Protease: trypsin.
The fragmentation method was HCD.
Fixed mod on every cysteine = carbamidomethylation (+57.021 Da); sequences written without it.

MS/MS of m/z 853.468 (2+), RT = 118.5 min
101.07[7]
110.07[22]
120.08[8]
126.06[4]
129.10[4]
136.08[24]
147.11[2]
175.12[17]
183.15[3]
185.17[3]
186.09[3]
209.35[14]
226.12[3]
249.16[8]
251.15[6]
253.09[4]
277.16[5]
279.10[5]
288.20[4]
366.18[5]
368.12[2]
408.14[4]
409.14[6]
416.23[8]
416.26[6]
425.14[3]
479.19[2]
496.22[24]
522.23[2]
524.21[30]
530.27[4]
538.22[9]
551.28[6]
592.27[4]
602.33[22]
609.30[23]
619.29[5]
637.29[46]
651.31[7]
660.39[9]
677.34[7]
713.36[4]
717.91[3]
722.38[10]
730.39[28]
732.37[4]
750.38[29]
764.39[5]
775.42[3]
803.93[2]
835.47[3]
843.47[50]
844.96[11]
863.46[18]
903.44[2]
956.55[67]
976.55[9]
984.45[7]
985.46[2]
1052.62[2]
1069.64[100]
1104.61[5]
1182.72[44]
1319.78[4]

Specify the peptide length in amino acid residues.
Peptide length = 15 residues.

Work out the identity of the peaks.
175.12 = y1 +R, 288.20 = y2 +L, 416.26 = y3 +Q, 602.33 = y5 +GE, 730.39 = y6 +Q, 843.47 = y7 +L, 956.55 = y8 +L, 1069.64 = y9 +L, 1182.72 = y10 +L, 1319.78 = y11 +H, 660.39 = y11++, 717.91 = y12++ +D, 775.42 = y13++ +D, 803.93 = y14++ +G, 524.21 = b5, 637.29 = b6 +L, 750.38 = b7 +L, 863.46 = b8 +L, 976.55 = b9 +L, 1104.61 = b10 +Q, 713.36 = y6-NH3, 1052.62 = y9-NH3, 619.29 = b6-H2O, 732.37 = b7-H2O, 129.10 = a2, 496.22 = a5, 609.30 = a6, 722.38 = a7, 835.47 = a8, 844.96 = parent-NH3++, 186.09 = int(QG), 251.15 = int(HL), 253.09 = int(DH), 366.18 = int(DHL), 368.12 = int(DDH), 425.14 = int(GDDH), 101.07 = imm Q, 110.07 = imm H

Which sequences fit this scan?
VGDDHLLLLQGEQLR
Match confidence: almost certain

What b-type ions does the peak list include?
b5, b6, b7, b8, b9 and b10.

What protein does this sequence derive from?
Kallikrein-10 (KLK10, O43240), residues 96 to 110.